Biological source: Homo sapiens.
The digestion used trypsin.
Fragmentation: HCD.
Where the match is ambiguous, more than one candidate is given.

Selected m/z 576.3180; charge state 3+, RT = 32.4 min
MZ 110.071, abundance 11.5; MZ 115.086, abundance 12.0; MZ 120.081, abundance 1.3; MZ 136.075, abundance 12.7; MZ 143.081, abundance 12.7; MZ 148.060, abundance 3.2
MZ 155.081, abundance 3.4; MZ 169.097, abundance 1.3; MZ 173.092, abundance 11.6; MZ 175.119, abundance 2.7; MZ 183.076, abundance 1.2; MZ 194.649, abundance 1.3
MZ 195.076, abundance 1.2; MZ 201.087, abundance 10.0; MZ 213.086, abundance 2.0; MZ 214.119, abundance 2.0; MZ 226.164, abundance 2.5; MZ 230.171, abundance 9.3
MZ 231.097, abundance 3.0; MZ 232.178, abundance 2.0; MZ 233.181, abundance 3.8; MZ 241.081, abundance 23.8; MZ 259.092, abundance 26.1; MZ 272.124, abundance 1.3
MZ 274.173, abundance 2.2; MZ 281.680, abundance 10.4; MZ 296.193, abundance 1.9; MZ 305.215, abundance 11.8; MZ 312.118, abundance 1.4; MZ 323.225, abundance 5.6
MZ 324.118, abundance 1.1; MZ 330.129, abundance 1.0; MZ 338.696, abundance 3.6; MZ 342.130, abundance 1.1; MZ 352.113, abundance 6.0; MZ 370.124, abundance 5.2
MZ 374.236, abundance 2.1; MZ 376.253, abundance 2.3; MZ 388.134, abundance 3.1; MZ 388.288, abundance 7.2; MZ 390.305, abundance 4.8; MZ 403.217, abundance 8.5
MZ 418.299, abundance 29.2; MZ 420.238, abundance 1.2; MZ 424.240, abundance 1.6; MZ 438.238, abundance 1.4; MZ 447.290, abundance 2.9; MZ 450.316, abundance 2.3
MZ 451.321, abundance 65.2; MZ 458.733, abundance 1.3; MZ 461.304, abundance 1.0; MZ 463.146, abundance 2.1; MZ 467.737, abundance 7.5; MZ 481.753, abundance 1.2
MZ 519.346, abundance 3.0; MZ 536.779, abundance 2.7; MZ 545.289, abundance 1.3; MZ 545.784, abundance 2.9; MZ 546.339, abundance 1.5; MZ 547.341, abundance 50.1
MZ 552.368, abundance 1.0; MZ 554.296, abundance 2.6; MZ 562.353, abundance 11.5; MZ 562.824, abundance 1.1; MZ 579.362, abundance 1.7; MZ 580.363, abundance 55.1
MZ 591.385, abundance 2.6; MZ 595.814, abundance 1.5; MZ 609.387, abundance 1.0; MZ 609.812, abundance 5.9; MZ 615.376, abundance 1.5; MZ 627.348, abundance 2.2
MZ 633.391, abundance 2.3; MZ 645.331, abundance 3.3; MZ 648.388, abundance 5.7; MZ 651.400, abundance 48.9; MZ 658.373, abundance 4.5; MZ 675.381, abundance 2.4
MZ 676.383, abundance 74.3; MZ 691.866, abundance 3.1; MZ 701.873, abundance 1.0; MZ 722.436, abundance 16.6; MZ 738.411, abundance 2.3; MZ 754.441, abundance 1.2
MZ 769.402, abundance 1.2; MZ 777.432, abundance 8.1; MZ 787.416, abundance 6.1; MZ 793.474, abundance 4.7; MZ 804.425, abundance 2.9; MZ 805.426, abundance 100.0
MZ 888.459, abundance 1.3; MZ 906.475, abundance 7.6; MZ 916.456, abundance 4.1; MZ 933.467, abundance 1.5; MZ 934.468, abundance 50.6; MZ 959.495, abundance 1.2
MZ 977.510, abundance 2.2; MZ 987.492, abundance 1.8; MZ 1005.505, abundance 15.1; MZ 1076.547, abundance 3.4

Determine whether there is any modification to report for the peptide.
Yes, a TMTpro tag on the N-terminus and a TMTpro tag on K10.

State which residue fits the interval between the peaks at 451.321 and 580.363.
Delta = 129.042; match: glutamate (E) (residue mass 129.043).

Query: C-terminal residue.
Lysine, written K.

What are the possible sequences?
(tmtpro)-LEEEEAAAEK(tmtpro)
Match confidence: almost certain

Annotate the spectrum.
451.321 → y1
226.164 → y1 2+
580.363 → y2
651.400 → y3
722.436 → y4
793.474 → y5
418.299 → b1
547.341 → b2
676.383 → b3
805.426 → b4
934.468 → b5
1005.505 → b6
1076.547 → b7
562.353 → y2-H2O
281.680 → y2-H2O 2+
633.391 → y3-H2O
658.373 → b3-H2O
787.416 → b4-H2O
916.456 → b5-H2O
987.492 → b6-H2O
390.305 → a1
519.346 → a2
648.388 → a3
777.432 → a4
906.475 → a5
977.510 → a6
115.086 → int(AA-CO)
143.081 → int(AA)
173.092 → int(EA-CO)
183.076 → int(EA-H2O)
201.087 → int(EA)
214.119 → int(AAA)
231.097 → int(EE-CO)
241.081 → int(EE-H2O)
259.092 → int(EE)
272.124 → int(EAA)
312.118 → int(EEA-H2O)
330.129 → int(EEA)
370.124 → int(EEE-H2O)
388.134 → int(EEE)
305.215 → tag ion

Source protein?
28S rRNA (uridine-N(3))-methyltransferase (SPOUT1, Q5T280), residues 57 to 66.